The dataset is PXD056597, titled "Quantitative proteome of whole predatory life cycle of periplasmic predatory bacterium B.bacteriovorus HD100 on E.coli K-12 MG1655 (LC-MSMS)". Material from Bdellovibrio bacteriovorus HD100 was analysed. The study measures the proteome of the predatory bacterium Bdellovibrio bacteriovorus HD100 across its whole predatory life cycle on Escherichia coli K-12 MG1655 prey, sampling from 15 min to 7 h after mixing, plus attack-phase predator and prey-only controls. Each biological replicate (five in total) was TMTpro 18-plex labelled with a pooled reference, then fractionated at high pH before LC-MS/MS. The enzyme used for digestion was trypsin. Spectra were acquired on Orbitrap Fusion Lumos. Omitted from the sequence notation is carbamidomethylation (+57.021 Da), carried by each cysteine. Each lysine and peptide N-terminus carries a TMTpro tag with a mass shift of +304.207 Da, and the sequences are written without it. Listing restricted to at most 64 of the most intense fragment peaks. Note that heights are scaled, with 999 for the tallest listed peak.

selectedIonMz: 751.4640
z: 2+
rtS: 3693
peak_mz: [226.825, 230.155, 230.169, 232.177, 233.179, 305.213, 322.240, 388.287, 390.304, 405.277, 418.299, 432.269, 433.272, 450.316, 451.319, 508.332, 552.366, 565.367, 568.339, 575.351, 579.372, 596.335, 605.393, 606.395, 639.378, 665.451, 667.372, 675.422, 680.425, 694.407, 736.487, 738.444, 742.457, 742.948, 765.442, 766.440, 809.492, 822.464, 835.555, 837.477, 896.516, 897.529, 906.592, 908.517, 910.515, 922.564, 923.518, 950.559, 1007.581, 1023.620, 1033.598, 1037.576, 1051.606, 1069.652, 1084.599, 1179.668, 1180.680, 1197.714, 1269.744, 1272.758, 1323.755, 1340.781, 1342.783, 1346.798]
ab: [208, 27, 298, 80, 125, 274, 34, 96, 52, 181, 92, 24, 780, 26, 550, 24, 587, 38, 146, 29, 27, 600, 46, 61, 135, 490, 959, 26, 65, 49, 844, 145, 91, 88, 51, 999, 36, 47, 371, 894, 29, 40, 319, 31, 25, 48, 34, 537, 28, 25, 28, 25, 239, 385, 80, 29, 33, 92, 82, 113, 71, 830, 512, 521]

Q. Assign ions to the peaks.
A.
451.319,y1 +K
552.366,y2 +T
665.451,y3 +L
736.487,y4 +A
835.555,y5 +V
906.592,y6 +A
1069.652,y7 +Y
433.272,b1 +Q
596.335,b2 +Y
667.372,b3 +A
766.440,b4 +V
837.477,b5 +A
950.559,b6 +L
1051.606,b7 +T
1033.598,b7-H2O
405.277,a1
568.339,a2
639.378,a3
738.444,a4
922.564,a6
742.457,p-H2O++
742.948,p-NH3++
305.213,whole tag

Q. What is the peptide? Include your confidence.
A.
* QYAVALTK (high, 99%)